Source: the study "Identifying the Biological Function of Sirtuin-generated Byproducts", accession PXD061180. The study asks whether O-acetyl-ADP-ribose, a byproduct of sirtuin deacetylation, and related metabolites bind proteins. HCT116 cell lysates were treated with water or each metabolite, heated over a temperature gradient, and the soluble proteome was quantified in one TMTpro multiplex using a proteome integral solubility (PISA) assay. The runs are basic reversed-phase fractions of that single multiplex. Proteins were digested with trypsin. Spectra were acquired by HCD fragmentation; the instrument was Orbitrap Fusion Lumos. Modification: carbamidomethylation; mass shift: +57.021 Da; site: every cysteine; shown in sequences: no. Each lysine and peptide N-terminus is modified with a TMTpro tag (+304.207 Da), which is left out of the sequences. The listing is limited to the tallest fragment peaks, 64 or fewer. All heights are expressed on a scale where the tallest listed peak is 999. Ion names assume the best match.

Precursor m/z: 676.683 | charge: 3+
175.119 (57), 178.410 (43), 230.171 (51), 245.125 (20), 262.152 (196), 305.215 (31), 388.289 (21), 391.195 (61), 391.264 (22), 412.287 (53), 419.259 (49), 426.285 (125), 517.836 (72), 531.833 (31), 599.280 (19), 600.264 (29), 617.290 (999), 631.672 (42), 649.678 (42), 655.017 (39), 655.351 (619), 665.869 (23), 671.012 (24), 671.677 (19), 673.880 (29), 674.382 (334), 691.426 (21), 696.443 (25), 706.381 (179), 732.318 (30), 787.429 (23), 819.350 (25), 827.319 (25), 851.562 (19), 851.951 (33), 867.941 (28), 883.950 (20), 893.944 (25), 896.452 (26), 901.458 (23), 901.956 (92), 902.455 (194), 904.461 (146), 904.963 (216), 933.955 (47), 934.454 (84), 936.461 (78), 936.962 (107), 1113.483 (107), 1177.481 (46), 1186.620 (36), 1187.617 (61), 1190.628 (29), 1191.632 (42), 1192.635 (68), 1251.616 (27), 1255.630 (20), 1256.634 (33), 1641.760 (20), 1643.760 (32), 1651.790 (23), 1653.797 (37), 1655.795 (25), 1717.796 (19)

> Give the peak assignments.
[(175.119, "y1 +R"), (262.152, "y2 +S"), (391.195, "y3 +E"), (617.290, "y5 +PE"), (732.318, "y6 +D"), (819.350, "y7 +S"), (1177.481, "y10 +PNM[Oxidation]"), (419.259, "b1 +N"), (851.562, "b2 +K"), (426.285, "b2(2+)"), (531.833, "b4(2+) +PN"), (706.381, "b7(2+) +M[Oxidation]SD"), (883.950, "b10(2+) +PEE"), (245.125, "y2-NH3"), (599.280, "y5-H2O"), (600.264, "y5-NH3"), (1113.483, "y10-CH4SO"), (391.264, "a1"), (655.351, "p-CH4SO(3+)"), (671.012, "p-NH3(3+)"), (305.215, "tag ion")]

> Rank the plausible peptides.
#1 NKPNM[Oxidation]SDPEESR - near certain, 99%

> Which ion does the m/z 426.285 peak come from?
It is b2(2+) at m/z 426.285: the first 2 residues (NK), charge 2+.

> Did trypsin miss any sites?
There are none.

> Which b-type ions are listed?
b1, b2, b4, b7 and b10.